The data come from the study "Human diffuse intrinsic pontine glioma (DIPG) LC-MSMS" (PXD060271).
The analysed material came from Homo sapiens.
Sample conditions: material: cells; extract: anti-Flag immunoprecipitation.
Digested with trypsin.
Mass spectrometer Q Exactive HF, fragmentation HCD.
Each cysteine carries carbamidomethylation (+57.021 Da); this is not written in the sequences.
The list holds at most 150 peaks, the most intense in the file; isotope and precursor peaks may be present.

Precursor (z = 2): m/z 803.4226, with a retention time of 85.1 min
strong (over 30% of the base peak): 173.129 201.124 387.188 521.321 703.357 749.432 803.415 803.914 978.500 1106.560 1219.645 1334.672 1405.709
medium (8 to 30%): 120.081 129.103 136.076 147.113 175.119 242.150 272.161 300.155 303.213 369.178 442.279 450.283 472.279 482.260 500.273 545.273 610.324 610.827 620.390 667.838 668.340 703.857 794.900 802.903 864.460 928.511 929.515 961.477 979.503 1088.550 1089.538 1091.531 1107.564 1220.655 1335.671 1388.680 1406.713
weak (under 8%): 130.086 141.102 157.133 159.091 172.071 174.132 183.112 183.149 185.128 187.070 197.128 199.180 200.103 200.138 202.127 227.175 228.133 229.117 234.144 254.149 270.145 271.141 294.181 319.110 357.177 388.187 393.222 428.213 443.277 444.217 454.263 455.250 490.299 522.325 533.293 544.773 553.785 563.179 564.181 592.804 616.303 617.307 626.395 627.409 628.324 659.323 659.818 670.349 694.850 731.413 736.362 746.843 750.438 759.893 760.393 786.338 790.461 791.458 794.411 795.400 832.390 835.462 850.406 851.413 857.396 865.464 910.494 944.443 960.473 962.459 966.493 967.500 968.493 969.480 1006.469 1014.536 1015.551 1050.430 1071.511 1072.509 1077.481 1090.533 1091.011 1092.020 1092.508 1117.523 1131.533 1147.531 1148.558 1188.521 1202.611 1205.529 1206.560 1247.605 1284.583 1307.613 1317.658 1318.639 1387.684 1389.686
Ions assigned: 147.113 y1 +K, 303.213 y2 +R, 450.283 y3 +F, 521.321 y4 +A, 620.390 y5 +V, 749.432 y6 +E, 864.460 y7 +D, 978.500 y8 +N, 1106.560 y9 +Q, 553.785 y9^2, 1219.645 y10 +L, 610.324 y10^2, 1334.672 y11 +D, 667.838 y11^2, 1405.709 y12 +A, 703.357 y12^2, 759.893 y13^2 +L, 201.124 b2 +SL, 272.161 b3 +A, 387.188 b4 +D, 500.273 b5 +L, 628.324 b6 +Q, 857.396 b8 +ND, 129.103 y1-18, 130.086 y1-17, 961.477 y8-17, 1088.550 y9-18, 1089.538 y9-17, 544.773 y9-18^2, 545.273 y9-17^2, 1202.611 y10-17, 659.323 y11-17^2, 1388.680 y12-17, 694.850 y12-17^2, 183.112 b2-18, 254.149 b3-18, 369.178 b4-18, 482.260 b5-18, 173.129 a2, 472.279 a5, 794.411 precursor-18^2, 794.900 precursor-17^2, 803.415 precursor^2, 157.133 LA-28 internal, 185.128 LA internal, 187.070 AD internal, 229.117 DL internal, 242.150 LQ internal, 300.155 LAD internal, 357.177 DLQ internal, 428.213 ADLQ internal, 120.081 imm. F, 174.132 a2 13C, 202.127 b2 13C, 522.325 y4 13C, 610.827 y10^2 13C, 668.340 y11^2 13C, 703.857 y12^2 13C, 750.438 y6 13C, 760.393 y13^2 13C, 795.400 precursor-17^2 13C, 803.914 precursor^2 13C, 865.464 y7 13C, 979.503 y8 13C, 1090.533 y9-17 13C, 1091.531 y9-17 13C2, 1107.564 y9 13C, 1220.655 y10 13C, 1335.671 y11 13C, 1389.686 y12-17 13C, 1406.713 y12 13C
Peptide matches: {"SLADLQNDEVAFRK": "99%"}
Mods: none | Formula: C69H112N20O24 | Intensity explained: 78% | Bond coverage: 13 of 13 | Source protein: Small ribosomal subunit protein eS1 (RPS3A, P61247) | Protein's organism: Homo sapiens | Neutral mass: 1604.831 Da | Residues the ladder does not order: none